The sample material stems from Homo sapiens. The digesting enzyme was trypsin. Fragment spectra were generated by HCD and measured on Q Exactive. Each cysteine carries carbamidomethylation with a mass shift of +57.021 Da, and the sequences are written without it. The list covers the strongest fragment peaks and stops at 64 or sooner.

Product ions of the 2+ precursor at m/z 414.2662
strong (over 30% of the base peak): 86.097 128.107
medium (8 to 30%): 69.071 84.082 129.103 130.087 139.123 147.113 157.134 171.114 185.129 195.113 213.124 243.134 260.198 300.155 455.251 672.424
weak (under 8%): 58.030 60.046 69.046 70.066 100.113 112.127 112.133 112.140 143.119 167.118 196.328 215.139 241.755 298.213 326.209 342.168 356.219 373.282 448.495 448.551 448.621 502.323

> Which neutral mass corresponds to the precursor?
With 1.00728 as the proton mass, (m/z − 1.00728) × 2 = 826.518 Da.

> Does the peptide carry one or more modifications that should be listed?
Yes, as follows: acetylation on the N-terminus.

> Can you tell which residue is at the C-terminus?
K = lysine.

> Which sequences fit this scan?
* (ac)-IGIEIIK (prob. 0.90)

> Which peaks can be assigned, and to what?
84.08,immonium K-NH3
86.10,immonium L/I
128.11,a1
129.10,y1-H2O
130.09,y1-NH3
143.12,internal-GI-CO
147.11,y1
171.11,internal-GI
185.13,a2
195.11,b2-H2O
213.12,b2
215.14,internal-IE-CO
243.13,internal-IE
260.20,y2
298.21,a3
300.16,internal-GIE
326.21,b3
356.22,internal-IEI
373.28,y3
455.25,b4
502.32,y4
672.42,y6